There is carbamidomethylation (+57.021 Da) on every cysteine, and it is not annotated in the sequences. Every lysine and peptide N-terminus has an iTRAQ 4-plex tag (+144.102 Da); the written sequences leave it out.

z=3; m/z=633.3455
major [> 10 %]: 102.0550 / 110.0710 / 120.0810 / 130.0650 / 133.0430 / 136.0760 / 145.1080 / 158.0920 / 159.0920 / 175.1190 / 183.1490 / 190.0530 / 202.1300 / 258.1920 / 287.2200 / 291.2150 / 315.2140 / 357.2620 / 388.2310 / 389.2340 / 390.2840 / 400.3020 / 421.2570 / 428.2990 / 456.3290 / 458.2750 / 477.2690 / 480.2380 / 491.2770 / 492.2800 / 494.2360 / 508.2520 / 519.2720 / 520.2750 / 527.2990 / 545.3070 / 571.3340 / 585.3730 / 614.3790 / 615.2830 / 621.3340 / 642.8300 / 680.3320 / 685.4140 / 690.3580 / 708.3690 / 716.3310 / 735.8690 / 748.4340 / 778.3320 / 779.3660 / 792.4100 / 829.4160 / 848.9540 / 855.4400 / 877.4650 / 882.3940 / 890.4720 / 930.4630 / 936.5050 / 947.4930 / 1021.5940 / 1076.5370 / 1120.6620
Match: GLLWAMEPERPLWR (99%)
Chemical formula: C86[13C]3H136N23[15N]O20S; Monoisotopic mass: 1897.0154 Da; Precursor error: -0.4 ppm; Intensity explained: 36%; Bonds covered: 8 of 13; Precursor neutral mass: 1897.015 Da; Termini: one end was not made by the enzyme
Peak labels:
| m/z | ion |
|---|---|
| 175.1190 | y1 |
| 571.3340 | y4 |
| 477.2690 | y7^2+ |
| 642.8300 | y10^2+ |
| 735.8690 | y11^2+ |
| 792.4100 | y12^2+ |
| 848.9540 | y13^2+ |
| 202.1300 | b1 |
| 315.2140 | b2 |
| 428.2990 | b3 |
| 614.3790 | b4 |
| 685.4140 | b5 |
| 158.0920 | y1-17 |
| 936.5050 | y7-17 |
| 287.2200 | a2 |
| 400.3020 | a3 |
| 102.0550 | E immonium |
| 159.0920 | W immonium |
| 145.1080 | cleaved tag |

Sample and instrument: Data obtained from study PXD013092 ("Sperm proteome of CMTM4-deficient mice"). Sample species: Mus musculus. The protein sample was treated with trypsin for digestion. Tandem mass spectra were obtained on Q Exactive.